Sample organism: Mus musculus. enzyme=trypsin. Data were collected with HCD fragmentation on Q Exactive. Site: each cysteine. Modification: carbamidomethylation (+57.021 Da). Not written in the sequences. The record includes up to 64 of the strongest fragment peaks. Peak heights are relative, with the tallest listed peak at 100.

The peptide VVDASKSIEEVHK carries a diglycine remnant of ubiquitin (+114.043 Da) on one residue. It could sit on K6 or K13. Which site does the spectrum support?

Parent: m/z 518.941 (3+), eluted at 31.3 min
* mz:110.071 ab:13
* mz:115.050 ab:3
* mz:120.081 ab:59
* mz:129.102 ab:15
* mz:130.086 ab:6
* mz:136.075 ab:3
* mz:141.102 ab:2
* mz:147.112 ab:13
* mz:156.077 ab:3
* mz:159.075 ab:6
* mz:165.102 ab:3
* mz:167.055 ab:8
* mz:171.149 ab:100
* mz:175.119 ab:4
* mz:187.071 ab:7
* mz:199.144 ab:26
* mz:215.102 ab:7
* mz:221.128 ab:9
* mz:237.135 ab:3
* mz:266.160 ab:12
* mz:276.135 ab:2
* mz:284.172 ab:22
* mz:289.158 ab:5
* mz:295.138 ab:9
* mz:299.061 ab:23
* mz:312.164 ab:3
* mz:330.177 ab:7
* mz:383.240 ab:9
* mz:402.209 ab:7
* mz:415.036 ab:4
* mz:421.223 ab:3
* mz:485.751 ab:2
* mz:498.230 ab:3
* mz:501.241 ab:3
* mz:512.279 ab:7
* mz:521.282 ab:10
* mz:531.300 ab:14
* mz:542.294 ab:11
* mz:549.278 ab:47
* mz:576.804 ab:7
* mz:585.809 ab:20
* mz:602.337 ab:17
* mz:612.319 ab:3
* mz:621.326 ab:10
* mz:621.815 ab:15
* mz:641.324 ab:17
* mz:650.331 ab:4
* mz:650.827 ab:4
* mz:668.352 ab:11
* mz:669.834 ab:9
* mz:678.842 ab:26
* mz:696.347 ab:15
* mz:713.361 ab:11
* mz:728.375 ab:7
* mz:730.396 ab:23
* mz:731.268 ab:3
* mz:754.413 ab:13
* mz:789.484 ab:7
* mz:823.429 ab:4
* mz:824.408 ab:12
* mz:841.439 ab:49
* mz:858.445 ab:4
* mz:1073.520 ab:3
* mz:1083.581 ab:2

The position is K6, as in VVDASK(+114.04)SIEEVHK. The fragment evidence, y2 at 284.172, y5 at 641.324 and y7 at 841.439, agrees with K6 but not with K13.

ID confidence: 0.99
Fragment ions:
110.071 → Imm-H
129.102 → y1-H2O
130.086 → y1-NH3
147.112 → y1
159.075 → AS internal
171.149 → a2
187.071 → DA internal
199.144 → b2
215.102 → VD internal
237.135 → VH internal
266.160 → y2-H2O
284.172 → y2
312.164 → y5-H2O 2+
330.177 → SK(+114.04) internal
383.240 → y3
421.223 → y7 2+
512.279 → y4
542.294 → y8 2+
576.804 → y9-H2O 2+
585.809 → y9 2+
612.319 → y10-H2O 2+
621.326 → y10 2+
641.324 → y5
669.834 → y11-H2O 2+
678.842 → y11 2+
696.347 → b12-NH3 2+
728.375 → y12 2+
754.413 → y6
823.429 → y7-H2O
824.408 → y7-NH3
841.439 → y7
1083.581 → y8